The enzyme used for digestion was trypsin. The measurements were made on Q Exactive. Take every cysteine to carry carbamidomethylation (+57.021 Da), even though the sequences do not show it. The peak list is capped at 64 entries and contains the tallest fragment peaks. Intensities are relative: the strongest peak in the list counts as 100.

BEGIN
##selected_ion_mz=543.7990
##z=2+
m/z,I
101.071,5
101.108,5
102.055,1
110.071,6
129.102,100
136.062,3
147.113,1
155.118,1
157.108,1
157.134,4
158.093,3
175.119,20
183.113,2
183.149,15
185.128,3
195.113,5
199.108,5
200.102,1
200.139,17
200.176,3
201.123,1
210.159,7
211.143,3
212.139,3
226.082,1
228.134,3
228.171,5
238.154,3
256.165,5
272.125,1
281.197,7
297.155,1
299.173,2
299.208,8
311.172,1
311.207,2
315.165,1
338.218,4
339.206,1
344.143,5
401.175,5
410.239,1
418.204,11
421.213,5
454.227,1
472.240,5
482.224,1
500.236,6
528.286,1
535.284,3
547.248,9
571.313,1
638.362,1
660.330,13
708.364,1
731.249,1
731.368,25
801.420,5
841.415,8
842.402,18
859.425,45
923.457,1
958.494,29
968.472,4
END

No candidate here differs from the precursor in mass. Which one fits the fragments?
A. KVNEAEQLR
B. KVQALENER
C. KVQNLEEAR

KVQALENER, listed as B. Compare the matched b and y ions: 4 for A, 8 for B and 5 for C.

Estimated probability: 0.99
Fragment ions: 859.425 [y7], 958.494 [y8], 731.368 [y6], 175.119 [y1], 842.402 [y7-NH3], 200.139 [internal VQ-CO], 660.330 [y5], 418.204 [y3], 547.248 [y4], 841.415 [y7-H2O], 210.159 [b2-H2O], 421.213 [y7-H2O(2+)], 228.171 [b2], 401.175 [y3-NH3], 101.108 [a1], 101.071 [imm. Q], 338.218 [b3-H2O], 157.134 [internal AL-CO], 200.176 [a2], 211.143 [b2-NH3], 158.093 [y1-NH3], 228.134 [internal VQ], 535.284 [p-NH3(2+)], 185.128 [internal AL], 299.173 [internal VQA], 339.206 [b3-NH3], 200.102 [internal QA], 102.055 [imm. E], 410.239 [b4-NH3], 157.108 [y1-H2O]